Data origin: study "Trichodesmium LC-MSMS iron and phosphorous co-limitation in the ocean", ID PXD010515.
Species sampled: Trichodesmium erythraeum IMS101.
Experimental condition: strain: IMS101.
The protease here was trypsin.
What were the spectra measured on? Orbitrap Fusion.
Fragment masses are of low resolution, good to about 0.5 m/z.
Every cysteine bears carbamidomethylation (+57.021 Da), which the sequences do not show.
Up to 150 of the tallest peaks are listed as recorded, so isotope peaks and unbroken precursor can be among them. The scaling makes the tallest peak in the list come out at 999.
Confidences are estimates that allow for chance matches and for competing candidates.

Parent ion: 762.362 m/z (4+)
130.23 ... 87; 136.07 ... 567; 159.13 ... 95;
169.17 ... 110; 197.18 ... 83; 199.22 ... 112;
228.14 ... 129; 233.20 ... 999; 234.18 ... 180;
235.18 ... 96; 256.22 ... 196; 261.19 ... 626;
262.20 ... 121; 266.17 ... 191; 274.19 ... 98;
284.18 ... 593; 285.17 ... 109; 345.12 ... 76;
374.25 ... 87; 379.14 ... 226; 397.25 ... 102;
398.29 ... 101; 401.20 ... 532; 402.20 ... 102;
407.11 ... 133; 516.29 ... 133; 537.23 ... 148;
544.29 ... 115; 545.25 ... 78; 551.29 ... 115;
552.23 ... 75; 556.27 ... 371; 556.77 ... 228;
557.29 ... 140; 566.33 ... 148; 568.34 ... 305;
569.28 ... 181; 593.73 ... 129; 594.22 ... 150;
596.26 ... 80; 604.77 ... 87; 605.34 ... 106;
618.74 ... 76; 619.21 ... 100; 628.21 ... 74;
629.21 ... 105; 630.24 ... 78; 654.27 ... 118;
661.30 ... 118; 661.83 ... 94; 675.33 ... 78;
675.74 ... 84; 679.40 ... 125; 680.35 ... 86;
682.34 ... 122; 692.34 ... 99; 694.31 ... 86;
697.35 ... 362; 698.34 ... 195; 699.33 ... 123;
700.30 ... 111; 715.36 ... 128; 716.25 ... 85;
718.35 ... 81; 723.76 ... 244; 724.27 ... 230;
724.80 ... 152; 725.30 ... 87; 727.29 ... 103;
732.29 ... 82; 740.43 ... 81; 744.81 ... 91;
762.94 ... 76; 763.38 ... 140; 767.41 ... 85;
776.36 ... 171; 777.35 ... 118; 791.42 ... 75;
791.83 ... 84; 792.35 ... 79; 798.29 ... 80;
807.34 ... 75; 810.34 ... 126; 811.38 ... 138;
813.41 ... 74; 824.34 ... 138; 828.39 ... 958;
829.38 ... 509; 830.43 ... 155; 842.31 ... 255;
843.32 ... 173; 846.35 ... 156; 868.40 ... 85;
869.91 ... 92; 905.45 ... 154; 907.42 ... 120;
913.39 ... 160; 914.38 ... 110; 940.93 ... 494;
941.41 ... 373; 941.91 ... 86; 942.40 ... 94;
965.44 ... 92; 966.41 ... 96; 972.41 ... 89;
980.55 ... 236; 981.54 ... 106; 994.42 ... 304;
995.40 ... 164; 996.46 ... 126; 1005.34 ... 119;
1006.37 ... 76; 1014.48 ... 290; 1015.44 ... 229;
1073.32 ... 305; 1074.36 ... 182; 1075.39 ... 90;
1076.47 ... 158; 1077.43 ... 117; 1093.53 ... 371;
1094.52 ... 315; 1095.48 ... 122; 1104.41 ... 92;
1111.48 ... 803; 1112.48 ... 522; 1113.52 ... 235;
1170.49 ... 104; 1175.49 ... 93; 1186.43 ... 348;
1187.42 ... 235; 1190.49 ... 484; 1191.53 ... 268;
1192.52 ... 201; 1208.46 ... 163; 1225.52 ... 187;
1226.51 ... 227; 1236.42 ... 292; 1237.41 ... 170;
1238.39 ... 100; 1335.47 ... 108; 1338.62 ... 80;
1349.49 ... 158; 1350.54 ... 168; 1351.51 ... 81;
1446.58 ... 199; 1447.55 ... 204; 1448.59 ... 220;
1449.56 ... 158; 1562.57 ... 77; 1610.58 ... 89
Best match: FLLCAPDHYDVDYVINPWMEGNIHK (almost certain)
PTMs: only the fixed ones | Matched intensity: 38% | Observed mass: 3045.419 Da | Stretches of unproven order: F1-L2, C4-A5, P6-Y9, D10-D12, Y13-V14, G21-N22, H24-K25
Peak labels: a2 233.20 | y7 828.39 | y9 1111.48 | b2 261.19 | y2 284.18 | immonium Y 136.07 | y9 13C 1112.48 | y7 13C 829.38 | y9-H2O 1093.53 | y9++ 556.27 | y6 697.35 | y9-H2O 13C 1094.52 | y5 568.34 | y8 1014.48 | b12++ 723.76 | y8 13C 1015.44 | b12 13C 1447.55 | b12 1446.58 | y6 13C 698.34 | y2-H2O 266.17 | y10 1225.52 | y7-NH3 811.38 | b4-H2O 516.29 | y6-H2O 679.40 | y5-NH3 551.29 | b5 605.34 | y3 397.25 | immonium W 159.13 | b19++ 1175.49 | y16++ 965.44 | b3 374.25 | y11 1338.62